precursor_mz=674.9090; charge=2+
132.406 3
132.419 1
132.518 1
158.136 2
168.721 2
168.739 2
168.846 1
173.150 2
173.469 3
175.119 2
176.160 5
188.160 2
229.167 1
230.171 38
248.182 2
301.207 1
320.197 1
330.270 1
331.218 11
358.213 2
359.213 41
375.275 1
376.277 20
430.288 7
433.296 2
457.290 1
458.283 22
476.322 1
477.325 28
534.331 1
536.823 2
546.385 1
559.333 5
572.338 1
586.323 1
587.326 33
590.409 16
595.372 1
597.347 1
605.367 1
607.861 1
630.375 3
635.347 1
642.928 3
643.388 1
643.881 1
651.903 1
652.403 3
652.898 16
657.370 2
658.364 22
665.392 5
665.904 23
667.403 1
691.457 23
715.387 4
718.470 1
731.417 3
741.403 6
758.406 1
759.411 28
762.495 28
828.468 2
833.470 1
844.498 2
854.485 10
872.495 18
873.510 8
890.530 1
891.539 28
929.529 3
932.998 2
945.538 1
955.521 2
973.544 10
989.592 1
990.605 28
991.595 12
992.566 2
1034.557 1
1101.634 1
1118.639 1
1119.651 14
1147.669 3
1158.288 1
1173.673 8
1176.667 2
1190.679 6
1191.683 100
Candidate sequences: {"(tmt)-EVEATITK(tmt)": "very high, 99%"}
Modified residues: a TMT 6/10/11-plex tag on the N-terminus and a TMT 6/10/11-plex tag on K8
Precursor mass error: +1.4 ppm
Backbone bonds with an ion: 7 of 7
Organism: Chlamydomonas reinhardtii
Order not fixed by the main ion series: none
Peak labels: 376.277 = y_1, 477.325 = y_2, 590.409 = y_3, 691.457 = y_4, 762.495 = y_5, 891.539 = y_6, 990.605 = y_7, 359.213 = b_1, 458.283 = b_2, 587.326 = b_3, 658.364 = b_4, 759.411 = b_5, 872.495 = b_6, 973.544 = b_7, 741.403 = b_5-H2O, 854.485 = b_6-H2O, 331.218 = a_1, 430.288 = a_2, 559.333 = a_3, 731.417 = a_5, 844.498 = a_6, 665.904 = precursor-H2O^2, 230.171 = tag ion

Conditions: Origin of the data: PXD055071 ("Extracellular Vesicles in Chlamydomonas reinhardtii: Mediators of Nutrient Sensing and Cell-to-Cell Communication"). Sample origin: Chlamydomonas reinhardtii. Sample conditions: material: extracellular vesicles from culture medium. Cleavage enzyme: trypsin. For these measurements the instrument was Orbitrap Fusion and fragmentation was done by HCD.